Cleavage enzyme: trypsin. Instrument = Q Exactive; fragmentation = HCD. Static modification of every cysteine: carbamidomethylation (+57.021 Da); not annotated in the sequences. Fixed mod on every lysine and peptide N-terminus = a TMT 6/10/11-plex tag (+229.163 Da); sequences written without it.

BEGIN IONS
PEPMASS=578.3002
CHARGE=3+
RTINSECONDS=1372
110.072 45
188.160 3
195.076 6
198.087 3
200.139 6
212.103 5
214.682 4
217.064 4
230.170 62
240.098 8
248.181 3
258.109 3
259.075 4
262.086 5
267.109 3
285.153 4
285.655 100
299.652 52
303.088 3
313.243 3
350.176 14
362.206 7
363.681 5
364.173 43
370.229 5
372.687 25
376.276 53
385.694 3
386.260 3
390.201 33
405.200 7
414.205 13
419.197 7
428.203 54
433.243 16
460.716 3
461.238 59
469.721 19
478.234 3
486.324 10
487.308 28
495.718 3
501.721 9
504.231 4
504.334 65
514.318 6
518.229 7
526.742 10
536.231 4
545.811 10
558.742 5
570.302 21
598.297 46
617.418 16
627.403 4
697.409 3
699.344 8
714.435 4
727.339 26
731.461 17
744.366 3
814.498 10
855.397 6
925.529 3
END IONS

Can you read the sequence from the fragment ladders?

The precursor at m/z 578.3002, charge 3+, has a neutral mass of 1731.879 Da.

y series read C-terminus first; origin at water plus a proton (19.018):
y1 376.276: +357.258 = K(+229.16)
y2 504.334: +128.058 = Q
y3 617.418: +113.084 = L/I
y4 731.461: +114.043 = N
From the last y ion to the intact peptide (MH+): 1001.43 = a gap of unknown composition

The b ions, taken from the N-terminus, build up from a proton (1.007):
b1 390.201: +389.194 = C(+57.02) with the terminal +229.16
b2 461.238: +71.037 = A
b3 598.297: +137.059 = H
b4 727.339: +129.042 = E
b5 855.397: +128.058 = Q

b 855.397 plus y 731.461 differs from the neutral mass plus two protons by 147.04 = M(+15.99)

The matched peptide is CAHEQM(+15.99)NIQK, calculated mass 1731.880 Da. The steps do not tell L from I, so the letters chosen there are not shown by the ladders.

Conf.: 99%
Peak identities: H immonium 110.072, tag ion 230.170, internal EQ-18 240.098, internal EQ 258.109, internal M(+15.99)N 262.086, internal HE 267.109, b3(2+) 299.652, a1 362.206, b4(2+) 364.173, y1 376.276, b1 390.201, b5-18(2+) 419.197, b5(2+) 428.203, a2 433.243, b2 461.238, y2-18 486.324, y2-17 487.308, b6(2+) 501.721, y2 504.334, b7(2+) 558.742, a3 570.302, b3 598.297, y3 617.418, a4 699.344, y4-17 714.435, b4 727.339, y4 731.461, y5-64 814.498, b5 855.397